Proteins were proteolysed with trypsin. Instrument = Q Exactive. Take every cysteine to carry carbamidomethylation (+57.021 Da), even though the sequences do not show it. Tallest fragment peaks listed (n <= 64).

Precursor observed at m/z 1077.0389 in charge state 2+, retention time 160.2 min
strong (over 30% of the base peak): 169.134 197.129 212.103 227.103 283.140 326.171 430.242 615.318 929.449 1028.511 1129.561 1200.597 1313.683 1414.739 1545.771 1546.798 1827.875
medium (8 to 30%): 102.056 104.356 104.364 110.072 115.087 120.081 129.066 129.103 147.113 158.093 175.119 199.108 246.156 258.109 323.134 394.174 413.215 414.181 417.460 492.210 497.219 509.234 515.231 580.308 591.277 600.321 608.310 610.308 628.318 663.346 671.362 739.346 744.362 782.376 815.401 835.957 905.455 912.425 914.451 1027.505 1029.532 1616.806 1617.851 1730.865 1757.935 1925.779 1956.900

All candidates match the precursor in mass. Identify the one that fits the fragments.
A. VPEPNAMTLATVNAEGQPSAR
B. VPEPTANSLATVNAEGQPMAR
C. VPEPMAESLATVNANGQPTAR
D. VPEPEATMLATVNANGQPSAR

Option A, VPEPNAMTLATVNAEGQPSAR. Matched b and y ions per candidate: 21 for A, 9 for B, 9 for C and 10 for D.

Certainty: 99%
Peak annotations:
* 1200.597 = y12
* 1414.739 = y14
* 283.140 = internal PNA
* 1129.561 = y11
* 430.242 = y4
* 1313.683 = y13
* 1028.511 = y10
* 929.449 = y9
* 212.103 = internal PN
* 197.129 = b2
* 1545.771 = y15
* 227.103 = internal PE
* 326.171 = b3
* 169.134 = a2
* 615.318 = y6
* 175.119 = y1
* 414.181 = internal PNAM
* 744.362 = y7
* 815.401 = y8
* 1616.806 = y16
* 509.234 = internal PEPNA
* 199.108 = internal PE-CO
* 515.231 = internal PNAMT
* 914.451 = y18 2+
* 608.310 = b6
* 739.346 = b7
* 158.093 = y1-NH3
* 246.156 = y2
* 1730.865 = y17
* 591.277 = b6-NH3
* 102.056 = Imm-E
* 1027.505 = y20 2+
* 905.455 = y18-H2O 2+
* 258.109 = internal AEG
* 580.308 = a6
* 413.215 = y4-NH3
* 912.425 = y9-NH3